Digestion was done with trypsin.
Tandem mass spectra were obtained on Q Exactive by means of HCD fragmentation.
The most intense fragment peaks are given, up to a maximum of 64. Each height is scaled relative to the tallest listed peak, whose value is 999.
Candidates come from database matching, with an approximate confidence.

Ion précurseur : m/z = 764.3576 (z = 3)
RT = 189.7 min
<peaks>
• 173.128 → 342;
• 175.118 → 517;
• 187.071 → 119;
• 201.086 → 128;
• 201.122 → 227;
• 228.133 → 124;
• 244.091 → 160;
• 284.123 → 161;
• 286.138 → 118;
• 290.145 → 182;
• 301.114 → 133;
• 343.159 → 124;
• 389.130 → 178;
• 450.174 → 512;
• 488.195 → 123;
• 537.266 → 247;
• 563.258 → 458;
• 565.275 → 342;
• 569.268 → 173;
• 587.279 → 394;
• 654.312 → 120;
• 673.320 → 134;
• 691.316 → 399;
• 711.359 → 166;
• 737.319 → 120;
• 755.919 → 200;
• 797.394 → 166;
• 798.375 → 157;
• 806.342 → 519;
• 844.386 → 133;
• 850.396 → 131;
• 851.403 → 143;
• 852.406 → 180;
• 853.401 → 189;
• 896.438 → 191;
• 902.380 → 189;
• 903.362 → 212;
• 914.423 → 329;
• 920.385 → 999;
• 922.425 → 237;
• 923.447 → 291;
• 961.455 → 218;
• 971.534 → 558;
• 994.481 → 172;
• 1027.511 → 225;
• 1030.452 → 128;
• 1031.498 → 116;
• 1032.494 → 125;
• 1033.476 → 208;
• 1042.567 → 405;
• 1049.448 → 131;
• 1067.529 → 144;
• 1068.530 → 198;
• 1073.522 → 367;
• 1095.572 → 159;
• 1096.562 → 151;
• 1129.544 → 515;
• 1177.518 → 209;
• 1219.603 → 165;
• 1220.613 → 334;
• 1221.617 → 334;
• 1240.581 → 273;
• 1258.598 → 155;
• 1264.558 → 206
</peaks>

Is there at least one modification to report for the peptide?
Yes. On the peptide: carbamidomethylation on C19.

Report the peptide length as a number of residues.
Its length is 21 residues.

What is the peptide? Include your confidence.
VGEGPFPTELSGSLNDQLC(+57.02)DR, probability 99%

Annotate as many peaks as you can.
173.128 -> internal LS-CO | 175.118 -> y1+ | 187.071 -> internal GE | 201.122 -> internal LS | 228.133 -> internal LN | 244.091 -> internal DQ | 284.123 -> internal EGP | 286.138 -> b3+ | 290.145 -> y2+ | 343.159 -> b4+ | 450.174 -> y3+ | 563.258 -> y4+ | 569.268 -> b6-H2O+ | 587.279 -> b6+ | 691.316 -> y5+ | 806.342 -> y6+ | 844.386 -> y15-NH3++ | 902.380 -> y7-H2O+ | 903.362 -> y7-NH3+ | 914.423 -> b9+ | 920.385 -> y7+ | 1027.511 -> b10+ | 1033.476 -> y8+ | 1177.518 -> y10+ | 1240.581 -> b13-H2O+ | 1258.598 -> b13+ | 1264.558 -> y11+

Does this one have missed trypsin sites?
None.

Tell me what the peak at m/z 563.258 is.
The ion y4+ gives the peak at m/z 563.258; it corresponds to the last 4 residues (LCDR), charge 1+.